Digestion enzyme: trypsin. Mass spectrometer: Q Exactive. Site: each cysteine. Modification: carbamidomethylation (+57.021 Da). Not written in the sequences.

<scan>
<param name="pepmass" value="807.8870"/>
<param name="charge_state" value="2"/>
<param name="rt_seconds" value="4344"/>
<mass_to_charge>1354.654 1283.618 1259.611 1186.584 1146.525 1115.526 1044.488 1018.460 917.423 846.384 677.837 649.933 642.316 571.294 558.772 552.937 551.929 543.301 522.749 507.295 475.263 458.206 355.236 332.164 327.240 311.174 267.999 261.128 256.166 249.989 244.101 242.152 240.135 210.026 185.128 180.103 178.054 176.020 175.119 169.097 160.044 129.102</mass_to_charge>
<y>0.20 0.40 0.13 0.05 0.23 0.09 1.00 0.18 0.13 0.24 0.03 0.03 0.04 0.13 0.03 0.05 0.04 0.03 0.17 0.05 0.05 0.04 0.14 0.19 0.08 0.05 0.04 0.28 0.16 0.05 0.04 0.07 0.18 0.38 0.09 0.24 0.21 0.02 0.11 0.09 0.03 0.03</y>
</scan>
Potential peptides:
1) IM[+15.9949]APAAPGGGWDQTAR: 0.90
Modified residues: oxidation on M2; Elemental formula: C69H107N21O22S; Calculated monoisotopic mass: 1613.7620 Da; Precursor error: -1.6 ppm; Intensity explained: 53%; Backbone bonds with an ion: 6 of 15; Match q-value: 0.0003; Neutral mass: 1613.759 Da; Order taken from the database: I1-M2, P4-A5, P7-D12, Q13-A15
What each peak is: 175.119 y1 +R, 475.263 y4 +QTA, 1044.488 y10, 522.749 y10(2+), 1115.526 y11 +A, 1283.618 y13 +PA, 642.316 y13(2+), 1354.654 y14 +A, 677.837 y14(2+), 261.128 b2 +IM[+15.9949], 332.164 b3 +A, 571.294 b6 +PAA, 507.295 b6-64, 543.301 a6, 169.097 internal AP, 240.135 internal APA, 311.174 internal APAA